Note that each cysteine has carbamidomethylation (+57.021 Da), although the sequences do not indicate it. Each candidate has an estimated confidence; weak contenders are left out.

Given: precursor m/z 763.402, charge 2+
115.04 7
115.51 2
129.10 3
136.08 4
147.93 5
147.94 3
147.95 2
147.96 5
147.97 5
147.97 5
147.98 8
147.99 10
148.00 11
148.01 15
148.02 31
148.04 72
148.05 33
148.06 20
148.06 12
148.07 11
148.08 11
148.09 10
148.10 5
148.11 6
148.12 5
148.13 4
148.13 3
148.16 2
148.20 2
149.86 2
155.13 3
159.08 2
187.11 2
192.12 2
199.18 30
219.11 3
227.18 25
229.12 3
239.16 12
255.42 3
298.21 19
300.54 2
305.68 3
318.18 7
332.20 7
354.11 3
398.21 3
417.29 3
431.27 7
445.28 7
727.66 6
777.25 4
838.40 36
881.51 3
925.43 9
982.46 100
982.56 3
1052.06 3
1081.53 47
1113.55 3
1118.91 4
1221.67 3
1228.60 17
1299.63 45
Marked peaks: 155.13 is y1 +K(+8.01), 398.21 is y3 +NE, 838.40 is y7, 925.43 is y8 +S, 982.46 is y9 +G, 1081.53 is y10 +V, 1228.60 is y11 +F, 1299.63 is y12 +A, 227.18 is b2 +II, 298.21 is b3 +A, 445.28 is b4 +F, 199.18 is a2, 417.29 is a4, 219.11 is internal-AF, 229.12 is internal-VE, 318.18 is internal-AFV, 332.20 is internal-IAF, 431.27 is internal-IAFV
Candidates: {"IIAFVGSPVEDNEK(+8.01)": 0.99}
Calculated mass: 1524.7915 Da
Matched intensity: 50%
Bond coverage: 8 of 13
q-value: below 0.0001
Protein: 26S proteasome non-ATPase regulatory subunit 4 (PSMD4, P55036)
Measured neutral mass: 1524.789 Da

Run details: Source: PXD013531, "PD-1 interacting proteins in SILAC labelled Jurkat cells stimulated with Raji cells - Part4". The sample analysed here came from Homo sapiens. Experimental condition: strain: Jurkat T cells with heavy-labelled Raji B cells; material: PD-1-OST affinity-purified complexes from cell lysate; extract: Strep-Tactin affinity purification. The digestion used trypsin. Data were collected on Orbitrap Fusion Lumos. The peak lists were processed by MaxQuant, which moves fragments of known charge to their 1+ m/z.